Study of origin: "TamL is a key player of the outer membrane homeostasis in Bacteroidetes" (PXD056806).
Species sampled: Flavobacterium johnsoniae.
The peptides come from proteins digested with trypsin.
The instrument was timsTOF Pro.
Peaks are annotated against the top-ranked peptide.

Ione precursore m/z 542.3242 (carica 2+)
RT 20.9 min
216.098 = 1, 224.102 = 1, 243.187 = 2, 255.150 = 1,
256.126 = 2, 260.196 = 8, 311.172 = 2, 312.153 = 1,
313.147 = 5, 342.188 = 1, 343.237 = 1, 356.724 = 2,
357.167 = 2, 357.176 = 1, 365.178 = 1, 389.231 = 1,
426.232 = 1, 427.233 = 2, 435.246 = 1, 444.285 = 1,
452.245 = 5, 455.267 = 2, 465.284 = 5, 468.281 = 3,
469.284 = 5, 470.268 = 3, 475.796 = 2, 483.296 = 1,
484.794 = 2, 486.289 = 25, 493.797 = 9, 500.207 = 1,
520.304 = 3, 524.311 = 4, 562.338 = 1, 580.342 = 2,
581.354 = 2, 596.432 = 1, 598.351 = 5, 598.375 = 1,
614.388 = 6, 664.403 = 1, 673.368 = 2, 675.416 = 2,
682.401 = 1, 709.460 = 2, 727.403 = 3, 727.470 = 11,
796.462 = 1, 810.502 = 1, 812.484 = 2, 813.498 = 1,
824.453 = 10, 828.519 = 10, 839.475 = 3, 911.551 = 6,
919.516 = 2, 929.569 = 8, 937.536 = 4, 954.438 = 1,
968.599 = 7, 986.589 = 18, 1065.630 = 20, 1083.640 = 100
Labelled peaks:
| m/z | ion |
|---|---|
| 260.196 | y2 |
| 486.289 | y4 |
| 614.388 | y5 |
| 727.470 | y6 |
| 828.519 | y7 |
| 929.569 | y8 |
| 465.284 | y8++ |
| 986.589 | y9 |
| 493.797 | y9++ |
| 256.126 | b3 |
| 357.176 | b4 |
| 470.268 | b5 |
| 598.351 | b6 |
| 824.453 | b8 |
| 937.536 | b9 |
| 468.281 | y4-H2O |
| 709.460 | y6-H2O |
| 810.502 | y7-H2O |
| 911.551 | y8-H2O |
| 484.794 | y9-H2O++ |
| 452.245 | b5-H2O |
| 580.342 | b6-H2O |
| 919.516 | b9-H2O |
| 1083.640 | precursor |
Best candidate: PGTTLKPELK
Match confidence: very high, 99%
Modifications: none
Monoisotopic mass: 1082.6336 Da
Error: +0.3 ppm
Cleavages seen: 8 of 9
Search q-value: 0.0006
Protein: TonB-linked outer membrane protein, SusC/RagA family (SAMN05444388_10228, A0A1M5IBV6)
Position in protein: 675-684
Taxon: Flavobacterium johnsoniae